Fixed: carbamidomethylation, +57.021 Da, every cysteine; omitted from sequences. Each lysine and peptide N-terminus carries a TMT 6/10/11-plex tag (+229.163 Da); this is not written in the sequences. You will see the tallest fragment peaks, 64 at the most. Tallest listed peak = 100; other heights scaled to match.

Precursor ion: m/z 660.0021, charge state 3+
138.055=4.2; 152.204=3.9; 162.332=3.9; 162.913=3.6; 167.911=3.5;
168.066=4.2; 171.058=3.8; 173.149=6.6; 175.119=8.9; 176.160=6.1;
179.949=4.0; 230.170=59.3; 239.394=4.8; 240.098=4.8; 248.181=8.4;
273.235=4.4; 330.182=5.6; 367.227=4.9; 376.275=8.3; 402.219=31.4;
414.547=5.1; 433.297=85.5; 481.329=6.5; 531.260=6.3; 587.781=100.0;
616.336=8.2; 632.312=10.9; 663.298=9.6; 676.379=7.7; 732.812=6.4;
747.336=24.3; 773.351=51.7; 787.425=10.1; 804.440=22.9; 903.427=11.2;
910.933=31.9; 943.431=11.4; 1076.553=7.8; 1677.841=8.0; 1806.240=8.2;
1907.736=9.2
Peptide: GDETDRGVDQQDGK
Confidence: near certain, 99%
Other possibilities: nothing close
Modified residues: only the fixed ones | Formula: C74[13C]8H134N22[15N]2O32 | Calculated mass: 1976.9805 Da | Explained intensity: 71% | Bonds covered: 9 of 13 | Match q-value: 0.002 | Protein: Caspase-2 (CASP2, P42575) | Measured neutral mass: 1976.984 Da | Residues the ladder does not order: G1-D2, G7-D9, Q11-D12
Interpreted peaks:
- intact tag, 230.170
- y4-NH3++, 330.182
- y1, 376.275
- b2, 402.219
- y2, 433.297
- b3, 531.260
- b9++, 587.781
- y9++, 616.336
- b4, 632.312
- y4, 676.379
- b5, 747.336
- b12++, 773.351
- y5, 804.440
- b6, 903.427
- b7-NH3, 943.431

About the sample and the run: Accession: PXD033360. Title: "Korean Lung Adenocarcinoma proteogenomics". The material is from Homo sapiens. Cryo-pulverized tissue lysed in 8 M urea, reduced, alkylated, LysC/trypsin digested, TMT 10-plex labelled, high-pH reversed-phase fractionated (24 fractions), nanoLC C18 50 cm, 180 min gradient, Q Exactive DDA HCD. Sample details: material: lung tissue; clinical group: never-smoker lung adenocarcinoma without EGFR or ALK alteration; extract: tryptic peptides, high-pH reversed-phase fraction, global proteome; fraction: 22. Protein digestion was performed with trypsin. Instrument used: Q Exactive. Fragmentation used: HCD.